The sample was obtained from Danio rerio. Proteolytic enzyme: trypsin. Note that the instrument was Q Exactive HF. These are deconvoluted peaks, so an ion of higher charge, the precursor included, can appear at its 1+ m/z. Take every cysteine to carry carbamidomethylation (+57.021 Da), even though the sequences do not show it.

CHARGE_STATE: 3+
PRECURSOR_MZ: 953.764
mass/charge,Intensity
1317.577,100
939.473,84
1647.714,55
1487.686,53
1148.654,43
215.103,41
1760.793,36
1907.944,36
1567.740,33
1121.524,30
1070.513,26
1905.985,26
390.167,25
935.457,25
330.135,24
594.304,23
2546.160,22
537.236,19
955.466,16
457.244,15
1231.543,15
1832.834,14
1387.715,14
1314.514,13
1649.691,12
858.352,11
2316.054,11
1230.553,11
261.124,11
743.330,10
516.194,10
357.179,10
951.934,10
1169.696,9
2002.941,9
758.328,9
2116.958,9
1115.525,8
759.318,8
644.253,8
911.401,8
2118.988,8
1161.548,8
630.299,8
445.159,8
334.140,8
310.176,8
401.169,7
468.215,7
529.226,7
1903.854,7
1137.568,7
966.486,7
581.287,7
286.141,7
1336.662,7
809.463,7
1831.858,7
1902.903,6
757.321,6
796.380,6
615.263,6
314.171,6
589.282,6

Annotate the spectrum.
310.18 -> y2 +YK, 457.24 -> y3 +F, 594.30 -> y4 +H, 939.47 -> y7 +PTF, 1070.51 -> y8 +M, 1230.55 -> y9 +C, 1317.58 -> y10 +S, 1487.69 -> y12 +GI, 1647.71 -> y13 +C, 1760.79 -> y14 +L, 1831.86 -> y15 +A, 1902.90 -> y16 +A, 951.93 -> y16²⁺, 2116.96 -> y18 +DV, 2316.05 -> y20 +AQ, 2546.16 -> y22 +DD, 215.10 -> b2 +VD, 314.17 -> b3 +V, 615.26 -> b6 +DDA, 743.33 -> b7 +Q, 858.35 -> b8 +D, 286.14 -> int. DVA, 357.18 -> int. DVAA, 401.17 -> int. VDDA, 445.16 -> int. DVDD

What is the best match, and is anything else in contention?
VDVDDAQDVAALCGISCMPTFHFYK [99%]

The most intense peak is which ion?
The peak at m/z 1317.577 is the ion y10, which here means the last 10 residues (SCMPTFHFYK), charge 1+.

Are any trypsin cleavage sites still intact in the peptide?
No, none.

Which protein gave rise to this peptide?
Thioredoxin (txnb, Q6DGI6), residues 59 to 83.

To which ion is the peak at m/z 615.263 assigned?
That's b6 at m/z 615.263, in other words the first 6 residues (VDVDDA), charge 1+.